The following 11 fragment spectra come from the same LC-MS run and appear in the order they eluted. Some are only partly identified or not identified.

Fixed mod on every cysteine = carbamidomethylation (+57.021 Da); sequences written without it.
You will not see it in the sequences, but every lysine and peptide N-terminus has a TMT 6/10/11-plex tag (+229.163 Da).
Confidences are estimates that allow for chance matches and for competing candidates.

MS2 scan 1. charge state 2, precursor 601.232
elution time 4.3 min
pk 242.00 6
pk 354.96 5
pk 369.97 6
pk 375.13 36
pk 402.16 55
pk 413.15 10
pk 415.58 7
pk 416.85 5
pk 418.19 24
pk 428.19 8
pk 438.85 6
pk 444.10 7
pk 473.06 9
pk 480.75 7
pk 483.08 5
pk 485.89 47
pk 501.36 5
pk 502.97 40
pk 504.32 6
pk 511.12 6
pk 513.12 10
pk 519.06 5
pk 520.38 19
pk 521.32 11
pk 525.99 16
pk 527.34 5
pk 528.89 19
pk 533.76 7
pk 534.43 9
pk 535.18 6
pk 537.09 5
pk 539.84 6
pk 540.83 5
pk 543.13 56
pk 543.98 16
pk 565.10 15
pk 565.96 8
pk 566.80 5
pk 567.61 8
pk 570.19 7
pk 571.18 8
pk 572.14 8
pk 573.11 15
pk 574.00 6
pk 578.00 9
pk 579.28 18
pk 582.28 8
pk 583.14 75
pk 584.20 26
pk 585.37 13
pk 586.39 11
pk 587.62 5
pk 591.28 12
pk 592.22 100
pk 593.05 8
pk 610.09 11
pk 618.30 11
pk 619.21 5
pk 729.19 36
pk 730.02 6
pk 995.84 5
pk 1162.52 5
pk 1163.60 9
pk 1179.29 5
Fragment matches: 473.06: y4, 543.13: b5, 729.19: b7 +GE, 375.13: y4-H3PO4, 582.28: b6-H2O, 485.89: b4 or b10-H3PO4²⁺, 592.22: prec-H2O²⁺, 543.98: b5 isotope, 730.02: b7 isotope
Sequence: AGGAGGEGS[+79.9663]DD
Reliability: 0.98
Alternative assignments: none
PTMs: phosphorylation on S9; Theoretical neutral mass: 1200.4499 Da; Explained intensity: 33%; Bonds covered: 2 of 10; Observed mass: 1200.449 Da

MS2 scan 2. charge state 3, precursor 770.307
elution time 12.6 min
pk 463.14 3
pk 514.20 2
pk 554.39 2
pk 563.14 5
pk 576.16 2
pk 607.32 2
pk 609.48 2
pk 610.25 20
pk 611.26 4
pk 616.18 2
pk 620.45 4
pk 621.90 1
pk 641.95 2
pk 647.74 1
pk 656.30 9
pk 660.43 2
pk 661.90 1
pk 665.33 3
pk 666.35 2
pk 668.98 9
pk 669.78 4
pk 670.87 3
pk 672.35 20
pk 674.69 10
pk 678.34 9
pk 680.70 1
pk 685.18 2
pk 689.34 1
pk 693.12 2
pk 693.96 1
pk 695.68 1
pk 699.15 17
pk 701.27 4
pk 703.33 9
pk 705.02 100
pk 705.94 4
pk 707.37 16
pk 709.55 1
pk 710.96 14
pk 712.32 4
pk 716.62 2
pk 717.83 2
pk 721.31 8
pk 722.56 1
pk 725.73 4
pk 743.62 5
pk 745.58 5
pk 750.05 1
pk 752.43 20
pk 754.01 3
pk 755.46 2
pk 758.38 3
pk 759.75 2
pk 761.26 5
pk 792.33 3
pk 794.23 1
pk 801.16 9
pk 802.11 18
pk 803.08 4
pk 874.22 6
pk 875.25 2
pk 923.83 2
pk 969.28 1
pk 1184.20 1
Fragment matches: 463.14: y4, 801.16: y13²⁺, 674.69: b14³⁺, 620.45: y11-H3PO4²⁺, 660.43: y11-H2O²⁺, 752.43: y13-H3PO4²⁺, 792.33: y13-H2O²⁺, 610.25: b3-H3PO4, 707.37: b4-H3PO4, 874.22: b5-H3PO4, 754.01: b10-H3PO4²⁺, 705.02: y6 or b9-H3PO4²⁺, 611.26: b3-H3PO4 isotope, 875.25: b5-H3PO4 isotope
Sequence: HCT[+79.9663]PS[+79.9663]PDRS[+79.9663]PELSSNR
Reliability: 0.85
Alternative assignments: none
PTMs: phosphorylation on T3, phosphorylation on S5 and phosphorylation on S9; Theoretical neutral mass: 2307.8949 Da; Explained intensity: 49%; Bonds covered: 3 of 15; Observed mass: 2307.899 Da

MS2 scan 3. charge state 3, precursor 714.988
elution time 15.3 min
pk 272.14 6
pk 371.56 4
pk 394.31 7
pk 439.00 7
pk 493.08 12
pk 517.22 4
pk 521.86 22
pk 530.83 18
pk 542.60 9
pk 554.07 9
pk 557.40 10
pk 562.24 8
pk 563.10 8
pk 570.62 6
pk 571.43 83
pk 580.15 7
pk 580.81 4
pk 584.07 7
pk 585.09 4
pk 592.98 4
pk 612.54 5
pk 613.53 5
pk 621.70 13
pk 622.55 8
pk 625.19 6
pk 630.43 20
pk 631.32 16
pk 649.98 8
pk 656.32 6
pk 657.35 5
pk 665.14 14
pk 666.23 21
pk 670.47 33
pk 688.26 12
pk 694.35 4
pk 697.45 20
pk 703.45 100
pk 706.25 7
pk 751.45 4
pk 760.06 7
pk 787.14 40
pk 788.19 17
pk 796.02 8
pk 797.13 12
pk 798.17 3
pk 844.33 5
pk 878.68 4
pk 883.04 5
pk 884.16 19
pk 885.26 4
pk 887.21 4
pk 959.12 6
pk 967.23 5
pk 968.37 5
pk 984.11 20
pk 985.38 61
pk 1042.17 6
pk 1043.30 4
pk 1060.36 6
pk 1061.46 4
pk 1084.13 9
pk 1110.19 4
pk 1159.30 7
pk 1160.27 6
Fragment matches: 272.14: y2 +PR, 439.00: y3 +S[+79.9663], 554.07: y4 +D, 625.19: y5 +A, 797.13: y7 +N[+0.9840]G, 884.16: y8 +S, 493.08: y9²⁺ +T, 1084.13: y10 +V, 542.60: y10²⁺, 621.70: y12²⁺ +GT, 517.22: b3 +GTE, 688.26: b5 +NG, 787.14: b6 +V, 630.43: b11²⁺, 665.14: y6-NH3 or b12-H2O²⁺, 985.38: y9 or b18²⁺, 788.19: b6 isotope, 798.17: y7 isotope, 885.26: y8 isotope
Sequence: GTENGVNGTVTSN[+0.9840]GADS[+79.9663]PR
Reliability: 0.50
Alternative assignments: GTENGVN[+0.9840]GTVTSNGADS[+79.9663]PR (confidence 0.40)
Observed mass: 2141.942 Da

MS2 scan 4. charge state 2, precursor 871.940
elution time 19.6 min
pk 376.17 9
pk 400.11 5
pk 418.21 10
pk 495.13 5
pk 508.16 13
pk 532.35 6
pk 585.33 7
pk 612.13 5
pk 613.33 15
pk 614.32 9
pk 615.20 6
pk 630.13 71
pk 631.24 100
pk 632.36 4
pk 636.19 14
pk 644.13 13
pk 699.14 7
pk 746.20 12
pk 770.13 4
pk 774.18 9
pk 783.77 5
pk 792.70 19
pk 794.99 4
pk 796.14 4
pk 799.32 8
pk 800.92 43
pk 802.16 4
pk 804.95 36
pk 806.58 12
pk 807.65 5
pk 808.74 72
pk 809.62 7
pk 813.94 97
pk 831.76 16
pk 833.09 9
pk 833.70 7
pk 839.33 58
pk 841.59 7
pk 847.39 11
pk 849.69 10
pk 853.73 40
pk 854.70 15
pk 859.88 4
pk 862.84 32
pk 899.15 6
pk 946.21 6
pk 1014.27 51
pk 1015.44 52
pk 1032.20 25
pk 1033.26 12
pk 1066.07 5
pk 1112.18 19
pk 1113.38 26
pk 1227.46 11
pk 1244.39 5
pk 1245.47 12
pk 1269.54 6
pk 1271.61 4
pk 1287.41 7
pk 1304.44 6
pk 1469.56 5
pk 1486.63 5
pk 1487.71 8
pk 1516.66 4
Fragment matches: 376.17: y1 +K, 532.35: y2 +R, 631.24: y3 +V, 746.20: y4 +D, 418.21: b2 +ST, 630.13: b4 +PD, 1112.18: b8, 613.33: y3-H2O, 1015.44: y7-H3PO4, 508.16: y7-H3PO4²⁺, 1227.46: y9-H3PO4, 400.11: b2-H2O, 612.13: b4-H2O, 699.14: b5-H3PO4, 770.13: b6-H3PO4, 899.15: b7-H3PO4, 1014.27: b8-H3PO4, 1269.54: b10-H3PO4, 1113.38: y7 or b9-H3PO4, 862.84: prec-H2O²⁺, 632.36: y3 isotope
Sequence: STPDS[+79.9663]AEDVRK
Reliability: 0.98
Alternative assignments: none
PTMs: phosphorylation on S5; Theoretical neutral mass: 1741.8653 Da; Explained intensity: 41%; Bonds covered: 6 of 10; Observed mass: 1741.865 Da

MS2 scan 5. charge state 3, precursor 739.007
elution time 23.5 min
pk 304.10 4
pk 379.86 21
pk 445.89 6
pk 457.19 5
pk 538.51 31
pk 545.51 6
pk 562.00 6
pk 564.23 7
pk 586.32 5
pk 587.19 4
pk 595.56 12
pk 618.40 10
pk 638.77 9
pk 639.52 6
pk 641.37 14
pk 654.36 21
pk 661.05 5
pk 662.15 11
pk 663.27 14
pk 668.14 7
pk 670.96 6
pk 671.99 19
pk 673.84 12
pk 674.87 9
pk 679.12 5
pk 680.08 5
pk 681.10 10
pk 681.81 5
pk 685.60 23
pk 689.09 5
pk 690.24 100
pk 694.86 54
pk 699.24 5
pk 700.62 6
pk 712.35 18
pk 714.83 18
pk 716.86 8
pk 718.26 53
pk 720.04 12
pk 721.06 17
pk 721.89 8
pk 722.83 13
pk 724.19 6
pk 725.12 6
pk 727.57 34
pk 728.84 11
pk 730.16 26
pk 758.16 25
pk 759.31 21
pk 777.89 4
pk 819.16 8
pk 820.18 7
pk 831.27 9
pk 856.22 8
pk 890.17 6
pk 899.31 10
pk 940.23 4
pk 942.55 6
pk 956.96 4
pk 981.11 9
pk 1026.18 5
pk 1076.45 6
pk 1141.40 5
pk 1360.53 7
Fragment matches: 304.10: y2 +ER, 758.16: y6, 379.86: y6²⁺, 663.27: y11²⁺, 538.51: b9²⁺, 595.56: b10²⁺ +N, 638.77: b11²⁺ +S, 654.36: y11-H2O²⁺, 586.32: b10-H2O²⁺, 728.84: b13-H3PO4²⁺, 690.24: y12-H2O²⁺ or y12-NH3²⁺
Sequence: M[+15.9949]SQGAVANANST[+79.9663]PPPYER
Reliability: 0.70
Alternative assignments: M[+15.9949]SQGAVANANS[+79.9663]TPPPYER (confidence 0.10)
Observed mass: 2213.999 Da

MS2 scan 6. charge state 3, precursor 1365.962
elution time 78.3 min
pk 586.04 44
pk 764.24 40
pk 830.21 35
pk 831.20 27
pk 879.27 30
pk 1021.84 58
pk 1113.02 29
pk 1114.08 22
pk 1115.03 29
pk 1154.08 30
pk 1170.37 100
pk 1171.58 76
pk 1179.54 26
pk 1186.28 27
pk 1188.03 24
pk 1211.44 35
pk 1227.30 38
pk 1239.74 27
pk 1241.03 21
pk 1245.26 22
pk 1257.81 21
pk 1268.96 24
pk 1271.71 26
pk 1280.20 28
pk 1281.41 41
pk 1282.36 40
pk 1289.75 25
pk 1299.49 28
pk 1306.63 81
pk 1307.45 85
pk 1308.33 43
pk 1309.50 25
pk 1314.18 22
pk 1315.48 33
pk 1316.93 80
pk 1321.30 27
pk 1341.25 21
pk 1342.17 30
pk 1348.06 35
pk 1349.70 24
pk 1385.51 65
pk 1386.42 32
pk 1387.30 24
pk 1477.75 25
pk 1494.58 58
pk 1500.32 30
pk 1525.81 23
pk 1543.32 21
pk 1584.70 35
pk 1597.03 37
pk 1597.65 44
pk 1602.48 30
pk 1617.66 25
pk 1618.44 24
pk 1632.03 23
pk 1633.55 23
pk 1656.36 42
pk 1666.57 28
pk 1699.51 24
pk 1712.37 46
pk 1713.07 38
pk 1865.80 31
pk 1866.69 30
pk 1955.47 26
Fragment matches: 764.24: y5, 879.27: y6 +D, 1597.65: y13, 1179.54: y20²⁺, 1257.81: y22²⁺ +SA, 1306.63: y23²⁺ +P, 1633.55: y30²⁺, 830.21: b6, 1349.70: b25²⁺, 1666.57: b31²⁺, 1299.49: b12-NH3, 1385.51: b13-H3PO4, 1617.66: b31-H3PO4²⁺, 586.04: b4 or y9²⁺, 1386.42: b13-H3PO4 isotope
Sequence: GQNGEDLSTGGAS[+79.9663]PSAEGEPMSESLVQPGHDSEATK selected as M+1
Reliability: 0.70
Alternative assignments: GQNGEDLS[+79.9663]TGGASPSAEGEPMSESLVQPGHDSEATK selected as M+1 (confidence 0.05)
Observed mass: 4094.864 Da (M+1 peak)

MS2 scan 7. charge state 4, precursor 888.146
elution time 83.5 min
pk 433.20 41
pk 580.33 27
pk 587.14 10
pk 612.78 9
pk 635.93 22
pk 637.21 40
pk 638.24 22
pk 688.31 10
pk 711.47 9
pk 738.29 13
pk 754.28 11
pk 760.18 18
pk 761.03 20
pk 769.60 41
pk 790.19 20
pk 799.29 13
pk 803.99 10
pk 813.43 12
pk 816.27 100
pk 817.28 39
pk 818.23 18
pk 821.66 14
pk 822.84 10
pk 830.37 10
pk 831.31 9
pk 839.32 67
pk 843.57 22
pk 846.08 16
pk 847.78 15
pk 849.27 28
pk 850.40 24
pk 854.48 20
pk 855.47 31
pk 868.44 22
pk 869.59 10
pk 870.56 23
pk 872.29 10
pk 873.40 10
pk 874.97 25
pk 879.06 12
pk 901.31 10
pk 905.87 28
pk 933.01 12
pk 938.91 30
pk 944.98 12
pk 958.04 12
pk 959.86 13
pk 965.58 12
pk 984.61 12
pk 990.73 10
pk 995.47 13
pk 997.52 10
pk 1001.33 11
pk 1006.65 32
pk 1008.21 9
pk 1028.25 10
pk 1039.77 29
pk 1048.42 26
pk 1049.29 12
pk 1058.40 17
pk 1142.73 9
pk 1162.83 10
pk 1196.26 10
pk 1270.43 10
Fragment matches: 433.20: y2 +GK, 580.33: y3 +F, 637.21: y4 +G, 738.29: y5 +T, 769.60: y13²⁺, 587.14: b3 +DLE, 688.31: b4 +T, 816.27: b5 +Q, 1270.43: b9, 1006.65: b15²⁺, 1162.83: b18²⁺ +PDT, 803.99: y14-H3PO4²⁺, 799.29: b5-NH3, 1142.73: b19-H3PO4²⁺, 817.28: b5 isotope
Sequence: DLETQPNNEEENSDS[+79.9663]PDTGLDSNTGFGK selected as M+1
Reliability: 0.60
Alternative assignments: DLETQPNNEEENS[+79.9663]DSPDTGLDSNTGFGK selected as M+1 (confidence 0.20)
Observed mass: 3548.555 Da (M+1 peak)

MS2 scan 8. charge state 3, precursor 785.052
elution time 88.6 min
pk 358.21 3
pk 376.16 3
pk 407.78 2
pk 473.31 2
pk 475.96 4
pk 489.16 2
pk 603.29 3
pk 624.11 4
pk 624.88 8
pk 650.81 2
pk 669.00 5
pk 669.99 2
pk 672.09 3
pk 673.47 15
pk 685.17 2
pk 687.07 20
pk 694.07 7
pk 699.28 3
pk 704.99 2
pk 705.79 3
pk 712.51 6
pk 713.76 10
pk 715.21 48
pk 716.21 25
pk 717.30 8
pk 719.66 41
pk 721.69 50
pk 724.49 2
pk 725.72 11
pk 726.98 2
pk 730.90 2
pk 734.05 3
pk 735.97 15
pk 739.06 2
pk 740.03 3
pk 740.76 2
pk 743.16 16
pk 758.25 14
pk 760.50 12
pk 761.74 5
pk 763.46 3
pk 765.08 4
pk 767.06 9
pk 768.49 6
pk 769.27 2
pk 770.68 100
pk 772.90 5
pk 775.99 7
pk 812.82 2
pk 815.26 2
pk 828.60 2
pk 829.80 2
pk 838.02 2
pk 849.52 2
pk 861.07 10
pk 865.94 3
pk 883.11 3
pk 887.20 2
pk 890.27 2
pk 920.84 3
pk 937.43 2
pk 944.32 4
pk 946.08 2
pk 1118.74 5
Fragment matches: 937.43: y9, 861.07: y16²⁺, 715.21: b4-H3PO4, 358.21: b4-H3PO4²⁺, 743.16: b11-H3PO4²⁺, 673.47: y7 or y13²⁺, 721.69: y14²⁺ or y15-H3PO4²⁺, 770.68: y15²⁺ or y8, 716.21: b4-H3PO4 isotope
Sequence: MDRT[+79.9663]PPPPTLS[+79.9663]PAAVTVGR selected as M+1
Reliability: 0.40
Alternative assignments: MDRTPPPPT[+79.9663]LS[+79.9663]PAAVTVGR selected as M+1 (confidence 0.10)
Observed mass: 2352.134 Da (M+1 peak)

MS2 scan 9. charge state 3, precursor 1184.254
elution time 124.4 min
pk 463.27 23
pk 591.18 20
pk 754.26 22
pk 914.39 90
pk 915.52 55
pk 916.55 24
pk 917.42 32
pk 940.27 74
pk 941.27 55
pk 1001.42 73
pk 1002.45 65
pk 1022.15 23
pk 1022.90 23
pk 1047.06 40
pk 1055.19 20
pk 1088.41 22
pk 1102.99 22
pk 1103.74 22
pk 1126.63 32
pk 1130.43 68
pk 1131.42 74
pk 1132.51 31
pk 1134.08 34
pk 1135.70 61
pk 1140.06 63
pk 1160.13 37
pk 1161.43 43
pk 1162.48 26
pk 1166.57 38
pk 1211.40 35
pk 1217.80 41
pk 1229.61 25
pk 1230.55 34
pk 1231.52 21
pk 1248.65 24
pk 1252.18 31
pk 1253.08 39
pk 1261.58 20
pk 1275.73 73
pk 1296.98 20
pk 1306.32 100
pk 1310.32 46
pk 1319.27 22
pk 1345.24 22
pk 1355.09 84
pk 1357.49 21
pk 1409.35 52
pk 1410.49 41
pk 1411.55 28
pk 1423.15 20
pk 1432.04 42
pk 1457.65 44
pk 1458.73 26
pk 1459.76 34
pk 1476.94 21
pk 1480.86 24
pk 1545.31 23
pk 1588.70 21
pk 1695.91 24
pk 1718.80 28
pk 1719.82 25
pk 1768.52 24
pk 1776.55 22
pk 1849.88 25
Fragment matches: 463.27: y2 +SK, 591.18: y3 +Q, 914.39: y6 +PLL, 1001.42: y7 +S, 1130.43: y8 +E, 1229.61: y9 +V, 1357.49: y10 +Q, 1022.15: y16²⁺, 917.42: b14²⁺, 1047.06: b16²⁺ +MQ, 1161.43: b18²⁺ +TQ, 1211.40: b19²⁺ +V, 1275.73: b20²⁺ +E, 1319.27: b21²⁺ +S, 1480.86: b24²⁺ +PLL, 754.26: b12-H3PO4²⁺, 1088.41: b17-H2O²⁺, 1432.04: b24-H3PO4²⁺, 1296.98: y21-NH3²⁺ or y21-H2O²⁺, 915.52: y6 isotope
Sequence: GHTQ[+0.9840]TWPDTSS[+79.9663]PEVMQTQVESPLLQSK
Reliability: 0.60
Alternative assignments: GHTQTWPDTSS[+79.9663]PEVMQ[+0.9840]TQVESPLLQSK (confidence 0.20)
Observed mass: 3549.740 Da

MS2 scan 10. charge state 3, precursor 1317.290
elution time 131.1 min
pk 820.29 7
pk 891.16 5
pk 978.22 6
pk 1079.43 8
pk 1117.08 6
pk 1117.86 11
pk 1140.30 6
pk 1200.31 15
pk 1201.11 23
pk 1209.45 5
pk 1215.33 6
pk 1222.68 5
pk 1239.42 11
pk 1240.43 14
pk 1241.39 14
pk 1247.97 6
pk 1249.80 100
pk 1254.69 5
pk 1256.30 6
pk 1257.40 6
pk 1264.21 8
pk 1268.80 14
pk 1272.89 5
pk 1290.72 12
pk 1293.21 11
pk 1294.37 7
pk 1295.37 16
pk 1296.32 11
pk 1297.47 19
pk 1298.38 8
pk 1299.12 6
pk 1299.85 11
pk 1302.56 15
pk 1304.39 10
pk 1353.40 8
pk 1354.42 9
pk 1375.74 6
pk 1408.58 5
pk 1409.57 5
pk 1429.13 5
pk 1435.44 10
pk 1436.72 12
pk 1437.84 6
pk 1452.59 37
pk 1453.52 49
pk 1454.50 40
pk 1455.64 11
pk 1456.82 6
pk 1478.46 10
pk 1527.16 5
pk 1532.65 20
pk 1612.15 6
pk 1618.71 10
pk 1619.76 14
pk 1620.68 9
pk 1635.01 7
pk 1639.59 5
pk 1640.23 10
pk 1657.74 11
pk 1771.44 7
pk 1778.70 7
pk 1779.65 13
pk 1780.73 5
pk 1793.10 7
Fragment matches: 820.29: y5, 1079.43: y8 +TSA, 1295.37: y10 +SE, 1408.58: y11 +L, 1619.76: y27²⁺, 1140.30: b8, 1239.42: b9 +V, 1353.40: b10 +N, 1452.59: b11 +V, 1249.80: y21-H3PO4²⁺, 1532.65: b12-NH3, 1200.31: y19²⁺ or y20-H3PO4²⁺, 1435.44: b23²⁺ or b11-NH3, 1618.71: y13 or b13-H3PO4, 1296.32: y10 isotope, 1409.57: y11 isotope
Sequence: HACNNQGEVNVPS[+79.9663]PELDCPLLSETSASVEEK selected as M+1
Reliability: 0.75
Alternative assignments: HACNNQGEVN[+0.9840]VPS[+79.9663]PELDCPLLSETSASVEEK (confidence 0.05); HACNN[+0.9840]QGEVNVPS[+79.9663]PELDCPLLSETSASVEEK (confidence 0.05); HACN[+0.9840]NQGEVNVPS[+79.9663]PELDCPLLSETSASVEEK (confidence 0.05)
Observed mass: 3948.848 Da (M+1 peak)

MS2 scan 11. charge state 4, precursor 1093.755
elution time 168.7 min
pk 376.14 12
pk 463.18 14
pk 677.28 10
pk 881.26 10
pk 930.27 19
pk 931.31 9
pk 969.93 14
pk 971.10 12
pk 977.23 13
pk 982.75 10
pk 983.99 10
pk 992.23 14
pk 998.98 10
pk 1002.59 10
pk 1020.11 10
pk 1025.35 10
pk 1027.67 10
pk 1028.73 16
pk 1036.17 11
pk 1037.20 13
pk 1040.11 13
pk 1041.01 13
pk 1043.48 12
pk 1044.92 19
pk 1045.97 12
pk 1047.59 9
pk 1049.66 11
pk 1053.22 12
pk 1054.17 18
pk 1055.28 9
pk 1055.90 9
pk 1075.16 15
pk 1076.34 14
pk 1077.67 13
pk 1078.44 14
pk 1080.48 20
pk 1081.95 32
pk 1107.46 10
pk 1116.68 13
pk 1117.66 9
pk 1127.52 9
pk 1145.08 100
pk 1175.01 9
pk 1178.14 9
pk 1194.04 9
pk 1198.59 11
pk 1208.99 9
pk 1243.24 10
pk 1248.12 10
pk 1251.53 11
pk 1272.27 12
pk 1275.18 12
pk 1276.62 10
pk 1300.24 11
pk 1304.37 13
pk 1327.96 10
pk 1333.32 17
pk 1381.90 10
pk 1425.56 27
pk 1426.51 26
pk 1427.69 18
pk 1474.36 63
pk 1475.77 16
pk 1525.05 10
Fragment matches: 376.14: y1 +K, 463.18: y2 +S, 677.28: y4 +DV, 1025.35: y8, 1251.53: y10 +LL, 1381.90: y23²⁺, 1081.95: b18²⁺, 1333.32: y22²⁺ or b22²⁺, 1425.56: b11 or y24²⁺
Sequence: LPQSGSQSS[+79.9663]MIPSPPEDDEEEDNDEPLLSGFGDVSK selected as M+1
Reliability: 0.20
Alternative assignments: LPQSGSQS[+79.9663]SMIPSPPEDDEEEDNDEPLLSGFGDVSK selected as M+1 (confidence 0.15); LPQSGS[+79.9663]QSSMIPSPPEDDEEEDNDEPLLSGFGDVSK selected as M+1 (confidence 0.15); LPQSGSQSSMIPS[+79.9663]PPEDDEEEDNDEPLLSGFGDVSK selected as M+1 (confidence 0.15)
Observed mass: 4370.991 Da (M+1 peak)

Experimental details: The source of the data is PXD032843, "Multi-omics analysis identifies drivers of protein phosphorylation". Source organism: Mus musculus. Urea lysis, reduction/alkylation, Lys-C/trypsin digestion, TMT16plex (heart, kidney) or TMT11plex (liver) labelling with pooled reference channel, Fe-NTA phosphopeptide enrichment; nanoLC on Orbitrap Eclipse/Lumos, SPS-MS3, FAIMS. The proteins underwent trypsin digestion. Fragmentation type: CID. Fragment tolerance: 0.5 m/z.